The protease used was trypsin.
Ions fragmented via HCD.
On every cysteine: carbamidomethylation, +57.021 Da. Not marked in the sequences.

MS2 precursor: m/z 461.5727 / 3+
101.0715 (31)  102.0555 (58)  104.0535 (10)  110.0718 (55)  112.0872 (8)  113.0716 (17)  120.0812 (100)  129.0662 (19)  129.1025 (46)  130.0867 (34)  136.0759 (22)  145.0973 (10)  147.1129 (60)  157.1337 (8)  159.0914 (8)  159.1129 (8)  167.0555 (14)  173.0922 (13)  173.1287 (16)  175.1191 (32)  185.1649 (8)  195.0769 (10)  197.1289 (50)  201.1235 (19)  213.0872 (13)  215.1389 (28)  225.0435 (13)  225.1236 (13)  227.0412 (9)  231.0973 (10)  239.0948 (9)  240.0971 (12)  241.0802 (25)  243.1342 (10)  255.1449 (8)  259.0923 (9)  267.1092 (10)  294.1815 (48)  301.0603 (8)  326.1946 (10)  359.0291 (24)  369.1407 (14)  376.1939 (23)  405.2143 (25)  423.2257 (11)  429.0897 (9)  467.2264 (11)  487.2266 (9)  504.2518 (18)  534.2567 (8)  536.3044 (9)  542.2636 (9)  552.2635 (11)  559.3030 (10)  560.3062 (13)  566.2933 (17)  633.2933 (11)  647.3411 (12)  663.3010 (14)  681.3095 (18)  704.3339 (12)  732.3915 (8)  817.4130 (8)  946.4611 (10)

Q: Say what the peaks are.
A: y1 (175.1191), y3 (376.1939), y4 (504.2518), y5 (633.2933), y6 (704.3339), y7 (817.4130), y8 (946.4611), y9^2 (542.2636), b5 (566.2933), y4-NH3 (487.2266), a2 (159.1129), immonium Q (101.0715), immonium E (102.0555), immonium H (110.0718), immonium R-NH3 (112.0872)

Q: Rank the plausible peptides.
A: VSIHEIAEQSNR, confident